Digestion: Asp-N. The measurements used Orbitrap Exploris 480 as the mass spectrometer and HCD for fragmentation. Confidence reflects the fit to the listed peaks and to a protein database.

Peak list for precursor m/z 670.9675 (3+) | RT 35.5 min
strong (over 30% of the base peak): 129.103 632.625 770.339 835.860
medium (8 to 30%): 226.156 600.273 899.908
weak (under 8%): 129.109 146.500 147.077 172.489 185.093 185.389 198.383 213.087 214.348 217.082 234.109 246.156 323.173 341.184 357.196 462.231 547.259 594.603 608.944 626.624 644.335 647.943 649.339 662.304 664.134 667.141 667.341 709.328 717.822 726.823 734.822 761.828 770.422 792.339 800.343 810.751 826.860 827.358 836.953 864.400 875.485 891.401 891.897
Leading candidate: DPKMSETERQSMESERA (confidence 99%)
PTMs: none
Chemical formula: C78H131N25O33S2
Monoisotopic mass: 2009.8783 Da
Matched intensity: 70%
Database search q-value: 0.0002
Assigned peaks: 185.093 a2 | 213.087 b2 | 217.082 SE internal | 226.156 PK internal | 246.156 y2 | 323.173 b3-18 | 341.184 b3 | 357.196 PKM internal | 462.231 y4 | 547.259 y9^2+ | 600.273 y15^3+ | 632.625 y16^3+ | 662.304 y11^2+ | 717.822 y12-18^2+ | 726.823 y12^2+ | 761.828 y13-17^2+ | 770.339 y13^2+ | 826.860 y14-18^2+ | 827.358 y14-18^2+ isotope | 835.860 y14^2+ | 891.401 y15-17^2+ | 891.897 y15-17^2+ isotope | 899.908 y15^2+